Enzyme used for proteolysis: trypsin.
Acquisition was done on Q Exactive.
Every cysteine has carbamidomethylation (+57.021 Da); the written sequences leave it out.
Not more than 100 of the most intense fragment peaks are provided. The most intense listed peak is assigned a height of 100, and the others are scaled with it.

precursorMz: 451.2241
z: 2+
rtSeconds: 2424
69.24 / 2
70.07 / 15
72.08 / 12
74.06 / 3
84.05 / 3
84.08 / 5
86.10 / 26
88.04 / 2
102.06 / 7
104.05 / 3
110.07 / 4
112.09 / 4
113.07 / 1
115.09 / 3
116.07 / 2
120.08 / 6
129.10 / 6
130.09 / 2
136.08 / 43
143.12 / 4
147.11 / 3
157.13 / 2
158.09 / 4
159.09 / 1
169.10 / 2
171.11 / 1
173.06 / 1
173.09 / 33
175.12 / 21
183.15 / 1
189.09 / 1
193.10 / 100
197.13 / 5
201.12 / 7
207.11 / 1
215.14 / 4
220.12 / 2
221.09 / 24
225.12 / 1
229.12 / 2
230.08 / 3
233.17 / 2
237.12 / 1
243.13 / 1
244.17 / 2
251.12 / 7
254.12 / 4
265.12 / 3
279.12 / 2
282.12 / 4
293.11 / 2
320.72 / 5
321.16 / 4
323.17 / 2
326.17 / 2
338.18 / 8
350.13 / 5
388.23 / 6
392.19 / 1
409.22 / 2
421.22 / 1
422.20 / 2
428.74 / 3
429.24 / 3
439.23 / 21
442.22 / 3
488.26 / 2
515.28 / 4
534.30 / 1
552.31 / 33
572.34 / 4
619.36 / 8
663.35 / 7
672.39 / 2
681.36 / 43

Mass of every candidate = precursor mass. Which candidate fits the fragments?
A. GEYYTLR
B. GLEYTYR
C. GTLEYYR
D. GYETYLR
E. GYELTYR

E. b and y ion matches: 3 for A, 4 for B, 2 for C, 5 for D and 7 for E.

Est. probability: 0.99
Peak annotations: imm T (74.06), imm E-H2O (84.05), imm L/I (86.10), imm E (102.06), imm R-NH3 (112.09), imm Y (136.08), y1-NH3 (158.09), y1 (175.12), a2 (193.10), int(LT-H2O) (197.13), int(LT) (215.14), b2 (221.09), int(EL-H2O) (225.12), int(TY-CO) (237.12), int(EL) (243.13), int(TY) (265.12), int(YE) (293.11), y2-NH3 (321.16), y2 (338.18), b3 (350.13), y3-H2O (421.22), y3-NH3 (422.20), y3 (439.23), precursor-H2O++ (442.22), y4-H2O (534.30), y4 (552.31), y5-H2O (663.35), y5 (681.36)